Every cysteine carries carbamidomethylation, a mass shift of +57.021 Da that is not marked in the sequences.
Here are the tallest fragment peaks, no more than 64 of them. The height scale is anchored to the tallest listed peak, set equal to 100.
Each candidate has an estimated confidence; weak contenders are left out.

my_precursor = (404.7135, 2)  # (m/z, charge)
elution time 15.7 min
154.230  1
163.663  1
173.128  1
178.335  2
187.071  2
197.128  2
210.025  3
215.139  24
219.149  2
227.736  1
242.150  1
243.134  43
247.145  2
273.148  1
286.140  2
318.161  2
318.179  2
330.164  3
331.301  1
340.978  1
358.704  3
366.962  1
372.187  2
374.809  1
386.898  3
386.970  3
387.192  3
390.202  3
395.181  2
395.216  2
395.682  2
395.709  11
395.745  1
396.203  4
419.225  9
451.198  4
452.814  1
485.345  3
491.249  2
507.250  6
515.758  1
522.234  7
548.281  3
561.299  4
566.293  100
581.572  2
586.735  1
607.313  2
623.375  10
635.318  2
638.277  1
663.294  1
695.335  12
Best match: IEFTGNK - confident
PTMs: none; Matched intensity: 68%; Bonds covered: 4 of 6; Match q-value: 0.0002; Observed mass: 807.412 Da
Labelled peaks: 566.29 [y5], 243.13 [b2], 215.14 [a2], 695.34 [y6], 395.71 [p-H2O(2+)], 419.23 [y4], 396.20 [p-NH3(2+)], 390.20 [b3], 318.18 [y3], 372.19 [b3-H2O], 491.25 [b4]

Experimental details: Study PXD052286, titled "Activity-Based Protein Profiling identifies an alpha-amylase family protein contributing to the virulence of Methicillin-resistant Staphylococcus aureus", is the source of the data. The specimen is from Staphylococcus aureus. Conditions of this sample: strain: USA300 JE2; material: cells; medium: tryptic soy agar with 100 mM MgCl2; time: 24 h growth; extract: streptavidin enrichment of probe-labelled proteins. The protease used was trypsin. Instrument: LTQ Orbitrap; fragmentation: CID.